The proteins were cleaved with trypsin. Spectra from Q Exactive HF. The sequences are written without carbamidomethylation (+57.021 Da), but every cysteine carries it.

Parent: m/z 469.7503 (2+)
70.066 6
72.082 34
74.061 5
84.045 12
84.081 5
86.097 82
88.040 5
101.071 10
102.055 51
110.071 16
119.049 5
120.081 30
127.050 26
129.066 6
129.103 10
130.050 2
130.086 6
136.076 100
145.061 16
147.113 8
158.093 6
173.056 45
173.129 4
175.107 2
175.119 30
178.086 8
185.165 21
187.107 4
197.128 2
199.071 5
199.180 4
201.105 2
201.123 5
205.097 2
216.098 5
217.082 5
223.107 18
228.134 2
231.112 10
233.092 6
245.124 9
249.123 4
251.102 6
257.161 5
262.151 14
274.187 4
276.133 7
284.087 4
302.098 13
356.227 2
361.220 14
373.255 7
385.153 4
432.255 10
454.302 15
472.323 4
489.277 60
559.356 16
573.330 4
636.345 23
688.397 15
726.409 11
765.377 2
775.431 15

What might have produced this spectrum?
YSESVVVR - 99%

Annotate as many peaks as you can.
175.119 [y1], 274.187 [y2], 373.255 [y3], 472.323 [y4], 559.356 [y5], 688.397 [y6], 775.431 [y7], 251.102 [b2], 158.093 [y1-NH3], 257.161 [y2-NH3], 356.227 [y3-NH3], 233.092 [b2-H2O], 223.107 [a2], 72.082 [V immonium], 84.045 [E-H2O immonium], 102.055 [E immonium], 136.076 [Y immonium]
Probable second peptide in the scan: GDEFGAVSR/2 at m/z 469.22, with 173.056 [b2], 262.151 [y2], 302.098 [b3], 361.220 [y3], 432.255 [y4], 489.277 [y5], 636.345 [y6]